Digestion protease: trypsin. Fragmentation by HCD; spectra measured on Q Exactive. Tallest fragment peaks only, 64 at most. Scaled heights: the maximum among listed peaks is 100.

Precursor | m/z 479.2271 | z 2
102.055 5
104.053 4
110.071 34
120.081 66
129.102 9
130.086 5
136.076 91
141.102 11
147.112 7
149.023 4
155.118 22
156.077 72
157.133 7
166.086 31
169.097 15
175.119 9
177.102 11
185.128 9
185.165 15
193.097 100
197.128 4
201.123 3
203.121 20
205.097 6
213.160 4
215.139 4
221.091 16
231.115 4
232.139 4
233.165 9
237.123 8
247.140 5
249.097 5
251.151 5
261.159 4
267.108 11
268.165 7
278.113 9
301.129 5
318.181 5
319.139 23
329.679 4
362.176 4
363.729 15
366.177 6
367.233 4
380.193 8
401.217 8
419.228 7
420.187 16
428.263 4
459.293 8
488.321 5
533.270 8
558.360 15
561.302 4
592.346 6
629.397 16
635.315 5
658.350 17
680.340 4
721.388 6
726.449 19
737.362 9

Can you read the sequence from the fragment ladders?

In neutral form, the 2+ precursor at m/z 479.2271 has a mass of 956.440 Da.

Start at 19.018 (water plus a proton) and follow the y series from the C-terminus:
y1 156.077: +137.059 = H
y2 319.139: +163.062 = Y
y3 420.187: +101.048 = T
y4 533.270: +113.083 = L/I
y5 680.340: +147.070 = F
y6 737.362: +57.022 = G
From the last y ion to the whole peptide (MH+): 220.08 = a gap, perhaps G + Y

b series from the N-terminal end, starting value H+ (1.007):
b2 221.091: +220.084 = a gap, perhaps G + Y
b3 278.113: +57.022 = G

Result: [220.084]GFLTYH, incomplete where a mass is shown. I and L are not distinguished.

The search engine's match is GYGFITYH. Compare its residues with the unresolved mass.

220.084: GY, 220.085 by calculation
The whole peptide comes to 956.439 Da, against 956.440 measured.

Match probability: 0.99
Peak annotations: 110.071 Imm-H, 120.081 Imm-F, 136.076 Imm-Y, 156.077 y1, 177.102 int. GF-CO, 193.097 a2, 197.128 int. IT-H2O, 205.097 int. GF, 215.139 int. IT, 221.091 b2, 233.165 int. FI-CO, 261.159 int. FI, 278.113 b3, 301.129 y2-H2O, 318.181 int. GFI, 319.139 y2, 419.228 int. GFIT, 420.187 y3, 533.270 y4, 680.340 y5, 737.362 y6